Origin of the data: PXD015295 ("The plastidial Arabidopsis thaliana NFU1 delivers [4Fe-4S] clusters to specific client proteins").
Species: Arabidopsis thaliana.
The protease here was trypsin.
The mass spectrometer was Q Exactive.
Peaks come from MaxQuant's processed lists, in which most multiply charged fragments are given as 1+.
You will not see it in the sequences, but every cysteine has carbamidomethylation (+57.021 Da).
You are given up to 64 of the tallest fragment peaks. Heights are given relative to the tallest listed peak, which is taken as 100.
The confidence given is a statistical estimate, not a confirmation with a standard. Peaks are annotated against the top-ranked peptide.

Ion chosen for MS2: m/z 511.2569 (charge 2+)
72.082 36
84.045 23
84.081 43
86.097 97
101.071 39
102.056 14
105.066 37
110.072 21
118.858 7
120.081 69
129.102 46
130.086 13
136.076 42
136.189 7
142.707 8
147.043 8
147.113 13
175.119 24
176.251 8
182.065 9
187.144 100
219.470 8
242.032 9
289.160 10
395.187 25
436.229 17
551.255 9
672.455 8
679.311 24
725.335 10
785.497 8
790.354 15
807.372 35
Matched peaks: 175.119: y1 +R, 289.160: y2 +N, 436.229: y3 +F, 551.255: y4 +D, 679.311: y5 +Q, 807.372: y6 +Q, 395.187: y6-H2O++, 187.144: a2, 84.045: Q-NH3 immonium, 86.097: L/I immonium, 101.071: Q immonium, 120.081: F immonium
Likeliest peptide: TLQQDFNR
Chance of being right: 0.99
Mods: none
Formula: C43H68N14O15
Calculated monoisotopic mass: 1020.4989 Da
Matched intensity: 56%
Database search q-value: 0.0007
Precursor neutral mass: 1020.499 Da
Residues whose order the peaks leave open: T1-L2